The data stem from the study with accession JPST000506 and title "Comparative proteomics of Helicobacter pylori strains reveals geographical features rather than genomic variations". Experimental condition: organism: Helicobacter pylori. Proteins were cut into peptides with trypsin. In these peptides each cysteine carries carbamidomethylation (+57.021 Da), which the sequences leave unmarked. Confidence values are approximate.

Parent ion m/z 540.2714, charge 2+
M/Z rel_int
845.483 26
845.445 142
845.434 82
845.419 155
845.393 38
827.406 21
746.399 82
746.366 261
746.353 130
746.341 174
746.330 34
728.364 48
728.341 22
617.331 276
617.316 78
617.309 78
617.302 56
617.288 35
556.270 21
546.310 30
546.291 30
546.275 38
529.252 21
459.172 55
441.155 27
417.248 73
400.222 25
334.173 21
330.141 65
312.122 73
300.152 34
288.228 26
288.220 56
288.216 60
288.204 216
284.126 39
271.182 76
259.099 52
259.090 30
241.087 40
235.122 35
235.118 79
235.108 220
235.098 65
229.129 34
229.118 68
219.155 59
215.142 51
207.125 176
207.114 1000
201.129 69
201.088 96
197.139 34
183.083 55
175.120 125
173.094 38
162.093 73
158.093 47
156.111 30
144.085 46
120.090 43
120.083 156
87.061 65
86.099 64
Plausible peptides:
1) SFVEAEEIR | 99%
Mods: none
Molecular formula: C47H74N12O17
Calculated mass: 1078.5295 Da
Precursor mass error: -1.1 ppm
Explained intensity: 52%
Neutral mass: 1078.528 Da
Residues the ladder does not order: S1-F2
Fragment annotation:
86.099 → imm L/I
120.083 → imm F
158.093 → y1-NH3
173.094 → internal-EA-CO
175.120 → y1
201.088 → internal-EA
207.114 → a2
229.118 → internal-VE
235.108 → b2
288.204 → y2
334.173 → b3
400.222 → y3-NH3
417.248 → y3
459.172 → internal-EAEE
529.252 → y4-NH3
546.291 → y4
617.331 → y5
728.364 → y6-H2O
746.366 → y6
845.434 → y7